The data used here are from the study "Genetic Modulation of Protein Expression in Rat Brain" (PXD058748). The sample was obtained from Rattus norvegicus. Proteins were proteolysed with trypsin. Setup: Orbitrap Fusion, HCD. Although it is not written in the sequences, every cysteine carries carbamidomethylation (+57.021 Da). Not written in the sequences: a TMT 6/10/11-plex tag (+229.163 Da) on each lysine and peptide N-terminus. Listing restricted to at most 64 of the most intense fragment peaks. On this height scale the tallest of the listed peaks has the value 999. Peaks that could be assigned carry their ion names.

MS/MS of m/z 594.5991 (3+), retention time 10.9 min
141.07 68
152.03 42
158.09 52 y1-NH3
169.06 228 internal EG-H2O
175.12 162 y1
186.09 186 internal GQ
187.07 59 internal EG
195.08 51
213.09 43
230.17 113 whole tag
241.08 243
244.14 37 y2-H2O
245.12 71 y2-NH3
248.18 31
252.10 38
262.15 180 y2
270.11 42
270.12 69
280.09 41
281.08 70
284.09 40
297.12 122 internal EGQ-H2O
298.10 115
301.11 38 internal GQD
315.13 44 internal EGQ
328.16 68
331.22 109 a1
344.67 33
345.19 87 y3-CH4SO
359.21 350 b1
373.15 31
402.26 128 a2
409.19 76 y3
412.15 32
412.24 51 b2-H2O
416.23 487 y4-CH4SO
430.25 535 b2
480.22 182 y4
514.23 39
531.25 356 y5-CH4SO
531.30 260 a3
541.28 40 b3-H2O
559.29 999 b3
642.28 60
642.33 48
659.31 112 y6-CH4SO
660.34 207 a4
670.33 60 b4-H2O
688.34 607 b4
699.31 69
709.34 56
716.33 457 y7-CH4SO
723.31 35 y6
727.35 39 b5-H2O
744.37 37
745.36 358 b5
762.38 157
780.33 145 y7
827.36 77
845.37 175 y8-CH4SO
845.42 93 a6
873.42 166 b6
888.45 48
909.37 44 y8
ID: EAEEGQEGQDAM(ox)SR (prob. 99%)
Calculated mass: 1780.7737 Da; Explained intensity: 82%; Bond coverage: 12 of 13; Protein: Protein unc-13 homolog A (Unc13a, Q62768); Order not shown by the fragments: Q9-D10